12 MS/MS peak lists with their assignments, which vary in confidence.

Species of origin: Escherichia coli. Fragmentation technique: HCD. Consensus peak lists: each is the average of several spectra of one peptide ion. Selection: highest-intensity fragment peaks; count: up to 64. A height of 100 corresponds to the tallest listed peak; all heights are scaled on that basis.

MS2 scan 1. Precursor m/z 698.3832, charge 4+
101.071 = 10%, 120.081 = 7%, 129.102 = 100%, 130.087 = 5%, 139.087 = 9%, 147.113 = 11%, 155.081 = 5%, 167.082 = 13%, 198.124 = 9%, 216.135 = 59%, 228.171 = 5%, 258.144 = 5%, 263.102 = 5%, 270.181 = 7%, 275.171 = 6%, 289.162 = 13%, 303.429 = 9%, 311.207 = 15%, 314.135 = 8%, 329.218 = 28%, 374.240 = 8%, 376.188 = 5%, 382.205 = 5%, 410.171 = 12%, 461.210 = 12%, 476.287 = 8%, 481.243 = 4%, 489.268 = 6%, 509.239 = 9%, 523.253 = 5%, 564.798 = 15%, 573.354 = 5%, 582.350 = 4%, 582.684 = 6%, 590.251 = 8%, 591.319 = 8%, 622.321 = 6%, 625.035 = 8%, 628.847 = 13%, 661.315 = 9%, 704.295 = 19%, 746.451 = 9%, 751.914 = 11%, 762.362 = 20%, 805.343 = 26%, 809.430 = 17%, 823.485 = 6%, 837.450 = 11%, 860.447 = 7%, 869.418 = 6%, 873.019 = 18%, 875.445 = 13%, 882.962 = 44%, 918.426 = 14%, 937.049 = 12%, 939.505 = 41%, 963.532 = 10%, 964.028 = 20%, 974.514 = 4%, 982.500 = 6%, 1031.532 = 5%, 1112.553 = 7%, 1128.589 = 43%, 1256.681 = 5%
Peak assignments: 805.343 is y7, 704.295 is y6, 873.019 is b16²⁺, 918.426 is y8, 289.162 is y2, 937.049 is b17²⁺, 461.210 is y4, 101.071 is Imm-Q, 746.451 is b13²⁺, 625.035 is b17³⁺, 590.251 is y5, 823.485 is b15²⁺, 582.684 is b16³⁺ M+1, 582.350 is b16³⁺
Sequence: KPVQNLKDVLKEVPGVQLTNEGDNR [90%]
Modifications: none
Chemical formula: C120H204N36O40
Residues the ladder does not order: K1-V13, P14-G15, G22-D23, N24-R25

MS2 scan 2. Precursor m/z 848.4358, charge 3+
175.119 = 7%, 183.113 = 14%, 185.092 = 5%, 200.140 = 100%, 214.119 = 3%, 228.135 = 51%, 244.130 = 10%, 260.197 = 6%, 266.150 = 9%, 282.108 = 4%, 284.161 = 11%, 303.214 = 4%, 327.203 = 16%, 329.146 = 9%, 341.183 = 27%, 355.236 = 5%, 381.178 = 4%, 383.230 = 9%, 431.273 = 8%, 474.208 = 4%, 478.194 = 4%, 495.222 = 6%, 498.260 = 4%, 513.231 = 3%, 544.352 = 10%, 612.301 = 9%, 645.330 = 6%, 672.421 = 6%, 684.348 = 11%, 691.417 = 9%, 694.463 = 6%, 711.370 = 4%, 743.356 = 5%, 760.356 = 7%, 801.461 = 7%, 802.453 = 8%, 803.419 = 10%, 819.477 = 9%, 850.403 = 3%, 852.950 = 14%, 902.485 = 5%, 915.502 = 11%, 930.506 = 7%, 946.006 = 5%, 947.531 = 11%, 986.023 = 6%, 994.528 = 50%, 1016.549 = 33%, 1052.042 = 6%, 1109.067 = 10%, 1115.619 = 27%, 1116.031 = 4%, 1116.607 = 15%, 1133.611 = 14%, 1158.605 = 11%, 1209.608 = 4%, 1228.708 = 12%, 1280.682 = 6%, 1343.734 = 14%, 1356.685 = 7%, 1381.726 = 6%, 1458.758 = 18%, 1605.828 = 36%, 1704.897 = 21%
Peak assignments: 1133.611 is y9, 947.531 is y8, 544.352 is y5, 691.417 is y6, 819.477 is y7, 802.453 is y7-NH3, 930.506 is y8-NH3, 1381.726 is y11, 1280.682 is y10, 260.197 is y2, 743.356 is b7, 1116.031 is y18²⁺
Sequence: LAKDDAEKYQTFWQQFGQVLK [90%]
Modifications: none
Chemical formula: C118H175N29O34
Residues the ladder does not order: L1-K3, D4-E7, K8-Q10, G17-V19, L20-K21
Looks chimeric with: NIVNDPSVVFDDIVTNEQIQKR [z=3] - 175.119 is y1, 228.135 is b2, 303.214 is y2, 327.203 is b3, 431.273 is y3, 672.421 is y5, 801.461 is y6, 915.502 is y7, 1016.549 is y8, 1115.619 is y9, 1228.708 is y10, 1343.734 is y11, 1458.758 is y12, 1605.828 is y13, 1704.897 is y14

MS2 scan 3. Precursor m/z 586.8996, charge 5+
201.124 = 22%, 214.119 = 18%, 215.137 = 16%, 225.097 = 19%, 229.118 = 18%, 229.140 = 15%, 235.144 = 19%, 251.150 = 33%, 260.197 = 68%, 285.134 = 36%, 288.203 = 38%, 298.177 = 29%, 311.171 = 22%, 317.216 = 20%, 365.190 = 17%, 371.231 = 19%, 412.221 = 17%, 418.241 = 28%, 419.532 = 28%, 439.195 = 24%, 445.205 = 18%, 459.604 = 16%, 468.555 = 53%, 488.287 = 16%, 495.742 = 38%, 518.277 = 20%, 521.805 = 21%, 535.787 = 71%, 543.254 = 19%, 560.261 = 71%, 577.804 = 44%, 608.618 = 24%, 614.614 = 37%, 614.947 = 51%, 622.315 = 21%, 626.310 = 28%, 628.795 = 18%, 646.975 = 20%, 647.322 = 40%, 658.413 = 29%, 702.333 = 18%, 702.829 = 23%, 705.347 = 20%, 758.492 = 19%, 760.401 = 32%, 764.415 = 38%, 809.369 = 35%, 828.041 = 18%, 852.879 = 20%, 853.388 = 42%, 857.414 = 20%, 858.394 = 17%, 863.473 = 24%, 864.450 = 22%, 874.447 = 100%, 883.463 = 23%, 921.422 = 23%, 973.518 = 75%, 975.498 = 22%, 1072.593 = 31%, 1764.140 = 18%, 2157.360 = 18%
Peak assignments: 560.261 is y8²⁺, 468.555 is y10³⁺, 614.947 is y14³⁺ M+1, 495.742 is y7²⁺, 764.415 is b8, 614.614 is y14³⁺, 809.369 is y12²⁺, 1072.593 is b11-NH3, 419.532 is y9³⁺, 863.473 is b9, 439.195 is y6²⁺, 702.829 is y10²⁺ M+1, 921.422 is y14²⁺, 852.879 is y13²⁺, 702.333 is y10²⁺, 628.795 is y9²⁺, 365.190 is internal-GGLH
Sequence: LGGLHSAQVLLHSVDFHEIEEC[+57.0215]QRR [90%]
Modifications: carbamidomethylation on C22
Chemical formula: C126H200N40O39S
Residues the ladder does not order: L1-Q8, V14-D15, E20-R25

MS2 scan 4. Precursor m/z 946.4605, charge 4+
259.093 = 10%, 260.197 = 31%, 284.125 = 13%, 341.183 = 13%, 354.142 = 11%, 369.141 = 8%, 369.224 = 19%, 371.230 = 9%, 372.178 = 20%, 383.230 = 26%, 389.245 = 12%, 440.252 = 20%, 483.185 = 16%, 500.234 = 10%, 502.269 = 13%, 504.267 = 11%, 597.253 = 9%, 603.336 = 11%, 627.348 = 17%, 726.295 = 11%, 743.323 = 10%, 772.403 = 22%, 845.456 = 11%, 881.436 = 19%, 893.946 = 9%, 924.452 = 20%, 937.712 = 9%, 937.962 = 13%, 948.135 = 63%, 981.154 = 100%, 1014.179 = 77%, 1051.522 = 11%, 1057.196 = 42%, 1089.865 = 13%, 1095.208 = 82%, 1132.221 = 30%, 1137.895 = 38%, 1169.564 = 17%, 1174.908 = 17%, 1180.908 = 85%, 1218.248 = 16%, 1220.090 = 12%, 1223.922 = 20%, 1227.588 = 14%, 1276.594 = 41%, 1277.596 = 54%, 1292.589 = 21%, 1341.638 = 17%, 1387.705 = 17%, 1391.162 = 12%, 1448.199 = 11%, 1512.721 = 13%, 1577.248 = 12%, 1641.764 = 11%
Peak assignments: 981.154 is y26³⁺, 1180.908 is y31³⁺, 1095.208 is y29³⁺, 1014.179 is y27³⁺, 948.135 is y25³⁺, 1057.196 is y28³⁺, 1137.895 is y30³⁺, 260.197 is y2, 772.403 is y14²⁺, 372.178 is b3, 924.452 is y24³⁺, 1223.922 is y32³⁺, 881.436 is y23³⁺, 389.245 is y3, 603.336 is y5, 845.456 is y7, 504.267 is y4, 726.295 is b6-NH3, 500.234 is b4, 743.323 is b6, 259.093 is internal-EE, 597.253 is b5-NH3, 371.230 is y3-H2O, 893.946 is y16²⁺
Sequence: LEEQNEVVAEAIERQEENEARAEAAELEVDELK [99%]
Modifications: none
Chemical formula: C157H256N44O64
Residues the ladder does not order: A11-E17, N18-E19, A20-E26, L27-E28, L32-K33

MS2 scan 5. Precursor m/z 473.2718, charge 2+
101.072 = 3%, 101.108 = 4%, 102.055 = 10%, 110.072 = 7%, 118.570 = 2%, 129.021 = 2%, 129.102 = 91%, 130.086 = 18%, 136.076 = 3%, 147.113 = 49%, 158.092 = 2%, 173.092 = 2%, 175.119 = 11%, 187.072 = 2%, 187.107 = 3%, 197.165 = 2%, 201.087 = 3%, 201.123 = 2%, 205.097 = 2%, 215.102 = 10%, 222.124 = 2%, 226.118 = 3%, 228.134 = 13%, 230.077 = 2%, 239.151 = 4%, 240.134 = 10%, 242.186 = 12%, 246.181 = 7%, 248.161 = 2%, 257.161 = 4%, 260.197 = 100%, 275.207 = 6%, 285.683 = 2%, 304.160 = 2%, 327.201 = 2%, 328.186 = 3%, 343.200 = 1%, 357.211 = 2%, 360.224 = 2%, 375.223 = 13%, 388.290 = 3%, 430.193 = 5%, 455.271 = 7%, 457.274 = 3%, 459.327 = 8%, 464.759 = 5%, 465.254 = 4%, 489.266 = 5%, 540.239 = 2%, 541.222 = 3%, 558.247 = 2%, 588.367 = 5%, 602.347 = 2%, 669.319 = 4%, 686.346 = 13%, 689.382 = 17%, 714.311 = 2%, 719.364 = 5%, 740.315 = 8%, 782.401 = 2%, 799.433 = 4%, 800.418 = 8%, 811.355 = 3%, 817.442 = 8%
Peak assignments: 260.197 is y2, 129.102 is y1-H2O, 147.113 is y1, 130.086 is y1-NH3, 689.382 is y6, 228.134 is internal-IN, 375.223 is y3, 686.346 is b6, 242.186 is y2-H2O, 240.134 is b2-NH3, 817.442 is y7, 800.418 is y7-NH3, 430.193 is internal-SIND, 464.759 is p-NH3²⁺, 489.266 is y4, 101.108 is a1, 799.433 is b7, 239.151 is b2-H2O, 669.319 is b6-NH3, 257.161 is b2, 465.254 is p-NH3²⁺ M+1, 101.072 is Imm-Q, 457.274 is b4, 357.211 is y3-H2O, 782.401 is b7-NH3, 201.123 is internal-SI, 230.077 is internal-ND, 602.347 is y5
Sequence: KQSINDLK [99%]
Modifications: none
Chemical formula: C40H72N12O14
Residues the ladder does not order: none

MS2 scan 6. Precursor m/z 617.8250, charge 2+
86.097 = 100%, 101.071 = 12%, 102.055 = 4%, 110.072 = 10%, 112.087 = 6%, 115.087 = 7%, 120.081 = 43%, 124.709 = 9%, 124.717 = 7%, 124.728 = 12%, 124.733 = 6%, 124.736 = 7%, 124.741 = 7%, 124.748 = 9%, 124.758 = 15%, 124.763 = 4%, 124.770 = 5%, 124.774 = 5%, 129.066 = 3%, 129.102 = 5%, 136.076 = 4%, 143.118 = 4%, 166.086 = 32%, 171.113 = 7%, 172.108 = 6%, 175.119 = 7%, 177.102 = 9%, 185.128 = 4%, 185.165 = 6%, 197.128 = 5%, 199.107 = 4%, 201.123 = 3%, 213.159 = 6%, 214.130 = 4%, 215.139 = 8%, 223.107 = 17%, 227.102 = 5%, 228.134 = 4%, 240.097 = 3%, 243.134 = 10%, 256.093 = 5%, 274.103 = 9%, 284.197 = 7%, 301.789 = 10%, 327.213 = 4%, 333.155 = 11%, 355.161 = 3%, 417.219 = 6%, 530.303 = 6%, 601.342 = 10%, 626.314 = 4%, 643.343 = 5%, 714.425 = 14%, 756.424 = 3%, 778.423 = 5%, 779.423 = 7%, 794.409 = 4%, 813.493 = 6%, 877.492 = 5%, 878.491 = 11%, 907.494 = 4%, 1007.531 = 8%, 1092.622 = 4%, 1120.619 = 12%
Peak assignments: 86.097 is Imm-L/I, 120.081 is Imm-F, 166.086 is y1, 223.107 is y2, 101.071 is Imm-Q, 333.155 is y3-H2O, 284.197 is b3, 171.113 is b2, 643.343 is b7, 143.118 is a2, 626.314 is b7-NH3, 756.424 is b8
Sequence: LGLASSNLQQGF [99%]
Modifications: none
Chemical formula: C54H87N15O18
Residues the ladder does not order: L1-G2, A4-N7

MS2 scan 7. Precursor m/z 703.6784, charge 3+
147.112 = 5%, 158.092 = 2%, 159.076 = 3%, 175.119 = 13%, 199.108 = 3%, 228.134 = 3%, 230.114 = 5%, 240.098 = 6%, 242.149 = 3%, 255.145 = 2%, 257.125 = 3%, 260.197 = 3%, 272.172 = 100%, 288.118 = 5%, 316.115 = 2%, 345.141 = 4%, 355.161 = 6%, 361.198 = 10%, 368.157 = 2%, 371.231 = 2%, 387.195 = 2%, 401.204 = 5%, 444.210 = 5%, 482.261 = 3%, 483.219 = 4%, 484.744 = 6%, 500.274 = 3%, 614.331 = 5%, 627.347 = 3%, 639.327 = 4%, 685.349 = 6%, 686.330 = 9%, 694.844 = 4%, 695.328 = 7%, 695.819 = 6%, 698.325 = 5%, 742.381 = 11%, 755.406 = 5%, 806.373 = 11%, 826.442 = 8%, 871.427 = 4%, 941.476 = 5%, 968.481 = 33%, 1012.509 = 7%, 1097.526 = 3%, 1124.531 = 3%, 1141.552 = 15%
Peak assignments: 272.172 is y2, 968.481 is y8, 1141.552 is b10, 175.119 is y1, 742.381 is y6, 826.442 is b7, 1012.509 is b9, 484.744 is y8²⁺, 355.161 is internal-PEQ, 941.476 is b8, 755.406 is b6, 614.331 is y5, 871.427 is y7, 483.219 is internal-PEQQ, 257.125 is internal-QQ, 228.134 is internal-QV, 627.347 is b5, 1124.531 is b10-NH3, 1097.526 is y9, 482.261 is b4-NH3, 371.231 is b3, 316.115 is internal-N[+0.9840]AE, 387.195 is y3, 255.145 is y2-NH3, 158.092 is y1-NH3
Sequence: KLEQQQAN[+0.9840]AEPEQQVDPR [99%]
Modifications: deamidation on N8
Chemical formula: C87H141N27O34
Residues the ladder does not order: K1-E3, Q14-V15

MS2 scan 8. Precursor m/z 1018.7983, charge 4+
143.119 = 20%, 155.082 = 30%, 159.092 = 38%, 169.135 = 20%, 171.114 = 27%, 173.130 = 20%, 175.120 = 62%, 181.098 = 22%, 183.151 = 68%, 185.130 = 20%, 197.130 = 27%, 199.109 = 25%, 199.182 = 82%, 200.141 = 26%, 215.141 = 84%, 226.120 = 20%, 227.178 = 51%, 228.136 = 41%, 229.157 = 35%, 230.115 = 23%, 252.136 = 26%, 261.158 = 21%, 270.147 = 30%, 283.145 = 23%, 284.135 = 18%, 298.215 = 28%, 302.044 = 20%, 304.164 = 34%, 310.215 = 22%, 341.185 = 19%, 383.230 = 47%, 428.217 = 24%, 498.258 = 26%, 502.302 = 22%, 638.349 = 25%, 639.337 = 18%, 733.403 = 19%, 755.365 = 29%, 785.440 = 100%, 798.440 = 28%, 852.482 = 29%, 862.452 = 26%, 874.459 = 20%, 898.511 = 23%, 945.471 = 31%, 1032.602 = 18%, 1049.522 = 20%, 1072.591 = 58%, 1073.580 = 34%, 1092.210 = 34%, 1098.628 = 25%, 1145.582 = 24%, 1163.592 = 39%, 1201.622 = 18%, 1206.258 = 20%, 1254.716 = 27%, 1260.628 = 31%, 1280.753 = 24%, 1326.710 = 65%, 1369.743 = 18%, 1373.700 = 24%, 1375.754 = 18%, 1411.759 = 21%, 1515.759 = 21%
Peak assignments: 785.440 is y6, 199.182 is a2, 227.178 is b2, 383.230 is internal-PTAL, 159.092 is Imm-W, 270.147 is internal-PTA, 1254.716 is y11, 252.136 is internal-PTA-H2O, 498.258 is b5-H2O, 1098.628 is y9, 898.511 is y7, 502.302 is y4, 261.158 is y2, 733.403 is y13-NH3²⁺, 341.185 is internal-PKD, 1032.602 is y18²⁺, 1369.743 is y12, 639.337 is internal-PWLQN
Sequence: LISAMDFYPTALDAADISIPKDLKLDGVSLLPWLQNK [90%]
Modifications: none
Chemical formula: C188H299N43O55S
Residues the ladder does not order: S3-I19, P20-L25, G27-V28, S29-L30, P32-W33, L34-Q35, N36-K37

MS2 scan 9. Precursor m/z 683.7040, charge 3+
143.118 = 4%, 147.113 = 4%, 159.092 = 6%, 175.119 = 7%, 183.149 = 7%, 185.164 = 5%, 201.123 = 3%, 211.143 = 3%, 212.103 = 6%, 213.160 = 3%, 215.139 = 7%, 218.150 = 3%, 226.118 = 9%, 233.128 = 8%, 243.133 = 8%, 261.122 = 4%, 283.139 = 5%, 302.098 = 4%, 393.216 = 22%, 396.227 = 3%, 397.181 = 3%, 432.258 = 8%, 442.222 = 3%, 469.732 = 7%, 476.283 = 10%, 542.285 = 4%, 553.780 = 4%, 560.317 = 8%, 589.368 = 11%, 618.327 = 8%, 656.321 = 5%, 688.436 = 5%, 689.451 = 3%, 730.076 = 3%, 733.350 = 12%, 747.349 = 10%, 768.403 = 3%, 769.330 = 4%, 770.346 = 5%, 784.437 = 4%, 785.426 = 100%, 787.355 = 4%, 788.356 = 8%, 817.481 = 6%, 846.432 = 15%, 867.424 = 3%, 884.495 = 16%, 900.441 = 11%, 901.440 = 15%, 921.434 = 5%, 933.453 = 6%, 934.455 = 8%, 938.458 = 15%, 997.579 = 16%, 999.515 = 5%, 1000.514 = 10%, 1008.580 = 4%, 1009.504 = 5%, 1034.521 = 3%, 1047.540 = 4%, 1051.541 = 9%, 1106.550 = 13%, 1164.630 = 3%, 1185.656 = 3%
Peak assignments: 785.426 is y7, 393.216 is y7²⁺, 997.579 is y9, 884.495 is y8, 226.118 is internal-PQ, 432.258 is y4, 560.317 is y5, 243.133 is b2, 215.139 is a2, 175.119 is y1, 212.103 is internal-NP, 656.321 is b6, 921.434 is b9-H2O, 185.164 is internal-LV-CO, 542.285 is b5, 1034.521 is b10-H2O, 768.403 is y7-NH3, 201.123 is internal-VT, 213.160 is internal-LV
Sequence: LEEGLNPN[+0.9840]AILVPQQGVTR [90%]; LEEGLN[+0.9840]PNAILVPQQGVTR [5%]
The fragments leave the site open.
Modifications: deamidation on N8
Chemical formula: C89H149N25O30
Residues the ladder does not order: L1-E2, E3-L5, P7-I10, P13-Q14, G16-T18

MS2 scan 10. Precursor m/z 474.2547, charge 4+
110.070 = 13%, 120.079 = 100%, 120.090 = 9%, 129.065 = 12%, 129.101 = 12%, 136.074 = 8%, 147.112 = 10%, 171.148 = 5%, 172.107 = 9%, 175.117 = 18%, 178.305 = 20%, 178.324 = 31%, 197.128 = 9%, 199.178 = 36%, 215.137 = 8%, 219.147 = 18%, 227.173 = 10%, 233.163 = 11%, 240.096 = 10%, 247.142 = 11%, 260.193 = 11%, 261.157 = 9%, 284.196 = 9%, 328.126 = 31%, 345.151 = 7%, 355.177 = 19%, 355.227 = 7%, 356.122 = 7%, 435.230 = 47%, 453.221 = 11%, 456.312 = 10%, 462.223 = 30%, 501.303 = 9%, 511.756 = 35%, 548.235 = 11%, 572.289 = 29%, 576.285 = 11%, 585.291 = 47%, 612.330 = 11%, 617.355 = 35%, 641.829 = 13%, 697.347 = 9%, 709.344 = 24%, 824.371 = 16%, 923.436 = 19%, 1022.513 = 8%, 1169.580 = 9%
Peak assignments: 120.079 is Imm-F, 435.230 is y3, 585.291 is y9²⁺, 199.178 is a2, 511.756 is y8²⁺, 462.223 is y7²⁺, 572.289 is y4, 709.344 is y5, 355.177 is y5²⁺, 923.436 is y7, 219.147 is internal-FV-CO, 175.117 is y1, 824.371 is y6, 641.829 is y10²⁺, 110.070 is Imm-H, 129.065 is internal-GA, 576.285 is y9-H2O²⁺, 612.330 is b6, 247.142 is internal-FV, 233.163 is internal-IF-CO, 453.221 is y7-H2O²⁺, 227.173 is b2, 284.196 is b3, 697.347 is y11-NH3²⁺, 1169.580 is y9, 261.157 is internal-IF, 136.074 is Imm-Y, 1022.513 is y8, 355.227 is b4
Sequence: LLGAEQIFVVDHHPYR [99%]
Modifications: none
Chemical formula: C88H132N24O23
Residues the ladder does not order: E5-Q6, P14-Y15

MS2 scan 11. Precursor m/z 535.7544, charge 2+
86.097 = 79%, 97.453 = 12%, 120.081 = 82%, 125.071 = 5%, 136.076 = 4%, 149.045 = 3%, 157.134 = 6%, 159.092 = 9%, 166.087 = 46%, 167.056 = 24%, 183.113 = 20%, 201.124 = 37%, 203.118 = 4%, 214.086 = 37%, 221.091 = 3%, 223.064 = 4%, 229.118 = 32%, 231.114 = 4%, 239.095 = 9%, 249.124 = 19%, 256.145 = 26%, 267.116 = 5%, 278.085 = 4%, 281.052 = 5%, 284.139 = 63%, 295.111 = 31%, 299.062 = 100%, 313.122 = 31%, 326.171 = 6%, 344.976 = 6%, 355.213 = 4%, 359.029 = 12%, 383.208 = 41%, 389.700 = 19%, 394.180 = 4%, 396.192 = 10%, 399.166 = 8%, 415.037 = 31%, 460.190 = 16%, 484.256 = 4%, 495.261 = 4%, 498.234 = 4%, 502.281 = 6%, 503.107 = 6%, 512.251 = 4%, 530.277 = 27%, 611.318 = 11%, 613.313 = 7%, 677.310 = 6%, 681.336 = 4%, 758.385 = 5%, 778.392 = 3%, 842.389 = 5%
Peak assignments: 120.081 is Imm-F, 86.097 is Imm-L/I, 166.087 is y1, 383.208 is internal-PWV, 201.124 is a2, 229.118 is b2, 295.111 is y2-H2O, 313.122 is y2, 530.277 is internal-PWVF, 249.124 is y2-CH4SO, 460.190 is y3, 611.318 is b5, 396.192 is y3-CH4SO, 159.092 is Imm-W, 399.166 is internal-DPW, 677.310 is internal-PWVFM[+15.9949], 326.171 is b3, 758.385 is b6, 842.389 is y6, 681.336 is y5-CH4SO, 394.180 is internal-VFM[+15.9949], 498.234 is internal-DPWV, 484.256 is a4, 512.251 is b4, 495.261 is y4-CH4SO, 778.392 is y6-CH4SO
Sequence: LDPWVFM[+15.9949]F [99%]
Modifications: oxidation on M7
Chemical formula: C54H71N9O12S
Residues the ladder does not order: L1-D2

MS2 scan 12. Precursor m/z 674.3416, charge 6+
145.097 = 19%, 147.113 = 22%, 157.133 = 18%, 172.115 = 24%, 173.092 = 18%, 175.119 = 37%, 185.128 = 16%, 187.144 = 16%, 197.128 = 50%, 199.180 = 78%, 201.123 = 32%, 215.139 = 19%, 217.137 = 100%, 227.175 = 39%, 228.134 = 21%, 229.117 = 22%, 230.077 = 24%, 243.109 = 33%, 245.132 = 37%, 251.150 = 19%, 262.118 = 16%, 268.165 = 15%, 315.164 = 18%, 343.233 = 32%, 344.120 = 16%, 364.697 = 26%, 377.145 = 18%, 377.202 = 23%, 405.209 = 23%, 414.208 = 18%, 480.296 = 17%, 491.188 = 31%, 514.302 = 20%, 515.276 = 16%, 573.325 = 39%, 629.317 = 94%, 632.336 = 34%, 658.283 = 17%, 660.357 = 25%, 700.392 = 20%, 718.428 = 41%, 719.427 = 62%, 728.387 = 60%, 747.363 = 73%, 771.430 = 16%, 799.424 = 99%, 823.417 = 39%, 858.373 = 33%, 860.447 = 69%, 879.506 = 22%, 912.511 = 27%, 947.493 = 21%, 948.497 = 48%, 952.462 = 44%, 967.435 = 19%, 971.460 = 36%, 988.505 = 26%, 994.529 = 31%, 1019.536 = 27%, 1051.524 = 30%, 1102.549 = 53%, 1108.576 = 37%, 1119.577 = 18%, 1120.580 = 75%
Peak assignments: 948.497 is b8-H2O, 175.119 is y1, 343.233 is a3, 228.134 is b4-NH3²⁺, 967.435 is y7
Sequence: KIETHLEDMVAQANAQLKLTAPESNLEVSYQNYHR [60%]